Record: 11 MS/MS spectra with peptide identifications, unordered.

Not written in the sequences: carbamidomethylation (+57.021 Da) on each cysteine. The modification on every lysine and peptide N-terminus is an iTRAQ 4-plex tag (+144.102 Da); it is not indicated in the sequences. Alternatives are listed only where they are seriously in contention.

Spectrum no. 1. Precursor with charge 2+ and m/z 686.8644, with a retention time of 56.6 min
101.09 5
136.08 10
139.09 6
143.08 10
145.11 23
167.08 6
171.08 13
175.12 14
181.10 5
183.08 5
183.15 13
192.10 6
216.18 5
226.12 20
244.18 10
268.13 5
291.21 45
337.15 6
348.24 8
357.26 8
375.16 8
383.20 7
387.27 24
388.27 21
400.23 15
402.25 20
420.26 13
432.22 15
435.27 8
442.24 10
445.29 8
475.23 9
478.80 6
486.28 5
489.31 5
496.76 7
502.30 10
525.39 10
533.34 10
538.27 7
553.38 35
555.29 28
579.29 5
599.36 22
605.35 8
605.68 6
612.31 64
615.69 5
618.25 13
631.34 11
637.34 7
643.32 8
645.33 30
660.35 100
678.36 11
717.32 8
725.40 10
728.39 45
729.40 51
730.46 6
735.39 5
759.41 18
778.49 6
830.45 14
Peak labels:
* 175.12 = y1
* 387.27 = y3
* 502.30 = y4
* 631.34 = y5
* 728.39 = y6
* 645.33 = b5
Candidate: LNGTDPEDVIR
Probability correct: 0.99
PTMs: only the fixed ones
Calculated monoisotopic mass: 1371.7116 Da
Mass error: +1.9 ppm

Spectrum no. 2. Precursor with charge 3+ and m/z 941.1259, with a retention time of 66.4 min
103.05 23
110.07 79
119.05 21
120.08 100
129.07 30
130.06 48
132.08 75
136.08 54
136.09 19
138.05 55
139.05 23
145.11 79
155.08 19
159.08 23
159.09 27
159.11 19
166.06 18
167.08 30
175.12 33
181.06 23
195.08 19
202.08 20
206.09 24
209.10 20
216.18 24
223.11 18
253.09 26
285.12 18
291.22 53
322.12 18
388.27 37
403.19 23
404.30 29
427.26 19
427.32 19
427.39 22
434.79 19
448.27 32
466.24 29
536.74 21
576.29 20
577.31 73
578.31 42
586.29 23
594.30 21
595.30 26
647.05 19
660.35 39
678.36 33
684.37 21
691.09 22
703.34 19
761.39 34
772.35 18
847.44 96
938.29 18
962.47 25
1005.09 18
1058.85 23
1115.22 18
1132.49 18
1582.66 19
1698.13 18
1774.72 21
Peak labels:
* 175.12 = y1
* 466.24 = y3
* 594.30 = y4
* 847.44 = y7
* 962.47 = y8
* 448.27 = b3
* 577.31 = b4
* 678.36 = b5
* 576.29 = y4-H2O
* 660.35 = b5-H2O
* 761.39 = b6-H2O
* 216.18 = a1
* 110.07 = imm. H
* 120.08 = imm. F
* 136.08 = imm. Y
* 159.09 = imm. W
* 145.11 = tag ion
Candidate: VFGETTNSLSVAWDHADGPVQQYR
Probability correct: 0.90
PTMs: only the fixed ones
Calculated monoisotopic mass: 2820.3589 Da
Mass error: -1.1 ppm
Protein's organism: Homo sapiens

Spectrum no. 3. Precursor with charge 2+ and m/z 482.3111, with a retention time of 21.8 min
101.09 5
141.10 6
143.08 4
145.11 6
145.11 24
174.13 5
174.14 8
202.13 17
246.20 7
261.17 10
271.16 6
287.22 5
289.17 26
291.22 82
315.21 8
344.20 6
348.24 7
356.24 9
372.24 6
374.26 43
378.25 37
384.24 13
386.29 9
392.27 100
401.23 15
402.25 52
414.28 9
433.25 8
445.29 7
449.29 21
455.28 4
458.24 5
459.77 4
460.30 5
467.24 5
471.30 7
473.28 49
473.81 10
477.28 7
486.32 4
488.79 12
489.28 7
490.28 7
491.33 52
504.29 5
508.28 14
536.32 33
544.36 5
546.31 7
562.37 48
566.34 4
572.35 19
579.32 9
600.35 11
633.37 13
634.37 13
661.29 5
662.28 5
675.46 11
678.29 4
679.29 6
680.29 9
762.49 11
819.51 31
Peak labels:
* 291.22 = y1
* 378.25 = y2
* 491.33 = y3
* 562.37 = y4
* 675.46 = y5
* 762.49 = y6
* 202.13 = b1
* 289.17 = b2
* 402.25 = b3
* 473.28 = b4
* 544.36 = y4-H2O
* 271.16 = b2-H2O
* 384.24 = b3-H2O
* 455.28 = b4-H2O
* 174.13 = a1
* 261.17 = a2
* 374.26 = a3
* 445.29 = a4
Candidate: GSLAISK
Probability correct: 0.90
PTMs: only the fixed ones
Calculated monoisotopic mass: 962.6004 Da
Mass error: +7.5 ppm
Protein's organism: Homo sapiens

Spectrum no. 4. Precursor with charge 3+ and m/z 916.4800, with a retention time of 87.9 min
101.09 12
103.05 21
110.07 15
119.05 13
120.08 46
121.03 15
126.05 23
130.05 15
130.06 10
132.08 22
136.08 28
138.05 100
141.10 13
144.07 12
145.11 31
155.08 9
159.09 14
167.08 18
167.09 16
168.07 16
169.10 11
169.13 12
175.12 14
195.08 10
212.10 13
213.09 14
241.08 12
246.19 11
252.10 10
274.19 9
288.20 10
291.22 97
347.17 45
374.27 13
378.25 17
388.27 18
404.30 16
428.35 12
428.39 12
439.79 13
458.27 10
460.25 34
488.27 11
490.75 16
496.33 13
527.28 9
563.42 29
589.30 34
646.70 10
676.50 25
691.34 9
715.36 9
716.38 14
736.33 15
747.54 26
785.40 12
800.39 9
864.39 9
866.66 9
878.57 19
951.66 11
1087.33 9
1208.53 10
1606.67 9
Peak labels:
* 291.22 = y1
* 563.42 = y2
* 676.50 = y3
* 747.54 = y4
* 374.27 = y4++
* 878.57 = y5
* 439.79 = y5++
* 496.33 = y6++
* 347.17 = b2
* 460.25 = b3
* 589.30 = b4
* 736.33 = b5
* 864.39 = b6
* 274.19 = y1-NH3
* 800.39 = b6-CH4SO
* 136.08 = imm. Y
* 145.11 = tag ion
Candidate: SDLEM(+15.99)QYETLQEELMALKK
Probability correct: 0.99
PTMs: oxidation on M5
Calculated monoisotopic mass: 2746.4134 Da
Mass error: +1.7 ppm
Protein's organism: Homo sapiens

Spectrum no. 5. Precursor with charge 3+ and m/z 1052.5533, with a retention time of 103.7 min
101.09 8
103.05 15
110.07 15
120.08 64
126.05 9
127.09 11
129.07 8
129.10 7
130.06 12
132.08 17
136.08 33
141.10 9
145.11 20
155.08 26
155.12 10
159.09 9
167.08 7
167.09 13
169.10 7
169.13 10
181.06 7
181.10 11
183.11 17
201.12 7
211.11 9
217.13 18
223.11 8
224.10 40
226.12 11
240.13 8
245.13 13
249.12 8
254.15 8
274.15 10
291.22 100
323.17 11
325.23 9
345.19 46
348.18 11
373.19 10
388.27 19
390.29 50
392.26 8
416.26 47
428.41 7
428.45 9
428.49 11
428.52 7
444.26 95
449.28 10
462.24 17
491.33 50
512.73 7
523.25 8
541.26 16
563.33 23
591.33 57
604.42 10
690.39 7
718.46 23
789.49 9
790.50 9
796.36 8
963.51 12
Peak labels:
* 291.22 = y1
* 390.29 = y2
* 491.33 = y3
* 604.42 = y4
* 718.46 = y5
* 789.49 = y6
* 274.15 = b1
* 345.19 = b2
* 444.26 = b3
* 591.33 = b4
* 963.51 = b7
* 416.26 = a3
* 563.33 = a4
* 127.09 = PG-CO internal
* 155.08 = PG internal
* 183.11 = TV-H2O internal
* 201.12 = TV internal
* 217.13 = FP-CO internal
* 226.12 = QP internal
* 245.13 = FP internal
* 249.12 = TF internal
* 373.19 = PFQ internal
* 541.26 = PGSVAE internal
* 120.08 = imm. F
* 790.50 = y6 M+1
Candidate: EAVFPFQPGSVAEVCITFDQANLTVK
Probability correct: 0.90
PTMs: only the fixed ones
Calculated monoisotopic mass: 3154.6253 Da
Mass error: +4.1 ppm
Protein's organism: Homo sapiens

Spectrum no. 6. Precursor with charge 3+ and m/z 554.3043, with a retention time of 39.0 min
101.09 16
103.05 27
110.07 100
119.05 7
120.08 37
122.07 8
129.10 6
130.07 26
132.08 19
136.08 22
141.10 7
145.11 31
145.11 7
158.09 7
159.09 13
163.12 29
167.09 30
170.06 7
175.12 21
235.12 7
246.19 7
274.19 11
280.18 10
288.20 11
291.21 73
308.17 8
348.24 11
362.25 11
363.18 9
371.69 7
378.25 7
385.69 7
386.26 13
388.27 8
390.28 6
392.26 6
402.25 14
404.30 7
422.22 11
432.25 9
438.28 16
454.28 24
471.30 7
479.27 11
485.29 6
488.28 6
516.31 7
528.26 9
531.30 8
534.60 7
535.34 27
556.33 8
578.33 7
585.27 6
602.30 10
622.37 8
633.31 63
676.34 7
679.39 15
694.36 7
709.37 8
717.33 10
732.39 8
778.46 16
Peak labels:
* 291.21 = y1
* 438.28 = y2
* 535.34 = y3
* 622.37 = y4
* 679.39 = y5
* 778.46 = y6
* 308.17 = b1
* 422.22 = b3
* 633.31 = b5
* 385.69 = b6++
* 274.19 = y1-NH3
* 280.18 = a1
* 110.07 = imm. H
* 120.08 = imm. F
* 136.08 = imm. Y
* 145.11 = tag ion
Candidate: YGGPNHIVGSPFK
Probability correct: 0.99
PTMs: only the fixed ones
Calculated monoisotopic mass: 1659.8977 Da
Mass error: -4.0 ppm
Protein's organism: Homo sapiens

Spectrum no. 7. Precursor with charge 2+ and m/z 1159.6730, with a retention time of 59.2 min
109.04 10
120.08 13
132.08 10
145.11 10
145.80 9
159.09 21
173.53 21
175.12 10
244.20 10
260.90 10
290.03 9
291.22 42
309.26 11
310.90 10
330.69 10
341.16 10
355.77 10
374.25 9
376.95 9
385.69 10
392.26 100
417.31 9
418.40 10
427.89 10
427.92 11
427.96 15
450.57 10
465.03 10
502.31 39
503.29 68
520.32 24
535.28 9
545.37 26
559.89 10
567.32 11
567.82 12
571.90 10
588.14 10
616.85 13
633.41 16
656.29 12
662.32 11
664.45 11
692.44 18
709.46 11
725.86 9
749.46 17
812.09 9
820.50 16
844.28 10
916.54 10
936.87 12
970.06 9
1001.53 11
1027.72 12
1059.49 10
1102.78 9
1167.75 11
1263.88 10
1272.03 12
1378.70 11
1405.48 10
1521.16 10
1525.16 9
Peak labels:
* 291.22 = y1
* 392.26 = y2
* 520.32 = y3
* 633.41 = y4
* 916.54 = y6
* 417.31 = b1
* 545.37 = b2
* 692.44 = b3
* 749.46 = b4
* 820.50 = b5
* 567.32 = b8++
* 616.85 = b9++
* 374.25 = y2-H2O
* 502.31 = y3-H2O
* 503.29 = y3-NH3
* 664.45 = a3
* 120.08 = imm. F
* 159.09 = imm. W
* 567.82 = b8++ M+1
Candidate: KQFGAQANVIGPWIQTK
Probability correct: 0.99
PTMs: only the fixed ones
Calculated monoisotopic mass: 2317.3272 Da
Mass error: +1.8 ppm
Protein's organism: Homo sapiens

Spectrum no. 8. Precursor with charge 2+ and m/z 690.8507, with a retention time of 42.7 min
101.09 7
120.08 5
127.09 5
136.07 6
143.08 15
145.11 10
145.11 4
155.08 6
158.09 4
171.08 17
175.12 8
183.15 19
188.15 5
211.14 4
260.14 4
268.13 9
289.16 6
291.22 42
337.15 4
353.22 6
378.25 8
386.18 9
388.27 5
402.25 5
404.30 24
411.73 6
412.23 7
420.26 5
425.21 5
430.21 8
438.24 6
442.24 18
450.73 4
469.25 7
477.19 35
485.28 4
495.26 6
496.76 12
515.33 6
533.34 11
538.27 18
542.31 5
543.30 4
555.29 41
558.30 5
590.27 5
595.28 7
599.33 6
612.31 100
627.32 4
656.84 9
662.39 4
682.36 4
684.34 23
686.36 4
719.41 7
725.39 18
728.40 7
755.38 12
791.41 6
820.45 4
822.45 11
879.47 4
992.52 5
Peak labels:
* 291.22 = y1
* 404.30 = y2
* 533.34 = y3
* 662.39 = y4
* 477.19 = b3
* 590.27 = b4
* 515.33 = y3-H2O
* 145.11 = tag ion
Candidate: CGDLEEELK
Probability correct: 0.99
PTMs: only the fixed ones
Calculated monoisotopic mass: 1379.6846 Da
Mass error: +1.6 ppm

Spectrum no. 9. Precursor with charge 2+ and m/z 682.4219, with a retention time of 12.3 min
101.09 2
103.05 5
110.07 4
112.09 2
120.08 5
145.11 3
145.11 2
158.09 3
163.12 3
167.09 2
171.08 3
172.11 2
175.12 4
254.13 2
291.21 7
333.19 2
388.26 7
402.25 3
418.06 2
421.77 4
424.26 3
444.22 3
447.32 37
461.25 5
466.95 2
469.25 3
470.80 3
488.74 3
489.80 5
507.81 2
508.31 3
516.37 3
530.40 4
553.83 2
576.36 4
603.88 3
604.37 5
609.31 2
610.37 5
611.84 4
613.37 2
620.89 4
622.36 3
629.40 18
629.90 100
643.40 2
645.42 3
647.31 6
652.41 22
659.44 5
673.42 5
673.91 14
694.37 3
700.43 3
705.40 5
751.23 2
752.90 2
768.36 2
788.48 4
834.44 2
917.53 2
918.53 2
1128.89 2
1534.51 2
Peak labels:
* 175.12 = y1
* 447.32 = y2
* 576.36 = y3
* 705.40 = y4
* 834.44 = y5
* 553.83 = y6++
* 530.40 = b2
* 659.44 = b3
* 788.48 = b4
* 917.53 = b5
* 158.09 = y1-NH3
* 673.42 = prec-H2O++
* 673.91 = prec-NH3++
* 112.09 = imm. R-NH3
Candidate: IKEEEKR
Probability correct: 0.90
PTMs: only the fixed ones
Calculated monoisotopic mass: 1362.8196 Da
Mass error: +7.0 ppm

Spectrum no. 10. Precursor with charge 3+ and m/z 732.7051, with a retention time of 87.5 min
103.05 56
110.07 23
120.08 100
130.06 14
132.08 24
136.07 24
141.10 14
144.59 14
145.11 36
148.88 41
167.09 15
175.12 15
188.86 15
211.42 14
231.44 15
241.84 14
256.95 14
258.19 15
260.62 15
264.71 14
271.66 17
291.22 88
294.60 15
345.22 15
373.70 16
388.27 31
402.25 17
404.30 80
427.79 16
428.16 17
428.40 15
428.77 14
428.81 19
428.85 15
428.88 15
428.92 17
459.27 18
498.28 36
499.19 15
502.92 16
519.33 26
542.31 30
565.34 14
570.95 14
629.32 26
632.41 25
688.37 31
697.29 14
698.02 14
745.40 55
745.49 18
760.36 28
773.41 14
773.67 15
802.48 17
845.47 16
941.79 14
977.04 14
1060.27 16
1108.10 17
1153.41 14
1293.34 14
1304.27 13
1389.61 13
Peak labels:
* 175.12 = y1
* 498.28 = y4
* 629.32 = y5
* 760.36 = y6
* 258.19 = b1
* 345.22 = b2
* 459.27 = b3
* 688.37 = b5
* 745.40 = b6
* 542.31 = b4-H2O
* 110.07 = imm. H
* 120.08 = imm. F
* 145.11 = tag ion
Candidate: LSNTQGVVSAFSTMMSVHR
Probability correct: 0.99
PTMs: only the fixed ones
Calculated monoisotopic mass: 2195.0949 Da
Mass error: -0.6 ppm
Protein's organism: Homo sapiens

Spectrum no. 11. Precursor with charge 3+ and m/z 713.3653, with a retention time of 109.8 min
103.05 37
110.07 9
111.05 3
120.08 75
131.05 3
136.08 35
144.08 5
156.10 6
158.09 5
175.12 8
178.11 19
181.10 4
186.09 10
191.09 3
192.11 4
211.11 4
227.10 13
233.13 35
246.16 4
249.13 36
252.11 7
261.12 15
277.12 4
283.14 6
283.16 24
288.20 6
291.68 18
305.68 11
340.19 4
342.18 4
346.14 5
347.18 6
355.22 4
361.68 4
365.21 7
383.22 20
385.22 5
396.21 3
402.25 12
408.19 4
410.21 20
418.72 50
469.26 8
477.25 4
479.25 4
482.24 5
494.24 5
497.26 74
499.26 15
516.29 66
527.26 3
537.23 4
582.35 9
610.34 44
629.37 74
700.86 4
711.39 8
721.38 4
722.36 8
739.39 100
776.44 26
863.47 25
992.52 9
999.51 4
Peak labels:
* 175.12 = y1
* 288.20 = y2
* 402.25 = y3
* 516.29 = y4
* 629.37 = y5
* 776.44 = y6
* 863.47 = y7
* 992.52 = y8
* 246.16 = b1
* 383.22 = b2
* 192.11 = b2++
* 497.26 = b3
* 249.13 = b3++
* 610.34 = b4
* 305.68 = b4++
* 739.39 = b5
* 418.72 = b6++
* 999.51 = b7
* 158.09 = y1-NH3
* 385.22 = y3-NH3
* 499.26 = y4-NH3
* 365.21 = b2-H2O
* 479.25 = b3-H2O
* 721.38 = b5-H2O
* 722.36 = b5-NH3
* 361.68 = b5-NH3++
* 410.21 = b6-NH3++
* 355.22 = a2
* 469.26 = a3
* 582.35 = a4
* 711.39 = a5
* 227.10 = EP internal
* 233.13 = PY-CO internal
* 252.11 = HN internal
* 261.12 = PY internal
* 277.12 = FE internal
* 340.19 = LEP internal
* 342.18 = INN internal
* 408.19 = PYF internal
* 494.24 = HNLE internal
* 537.23 = EPYF internal
* 110.07 = imm. H
* 120.08 = imm. F
* 136.08 = imm. Y
Candidate: THNLEPYFESFINNLR
Probability correct: 0.99
PTMs: only the fixed ones
Calculated monoisotopic mass: 2137.0714 Da
Mass error: +1.2 ppm
Protein's organism: Homo sapiens

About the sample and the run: The sample was prepared from Homo sapiens. Conditions of this sample: material: brain vessel tissue; groups in itraq mix: control and three intracranial aneurysm subgroups (pooled). Enzymatic digestion was performed using trypsin. MS/MS on LTQ Orbitrap, fragmentation by HCD.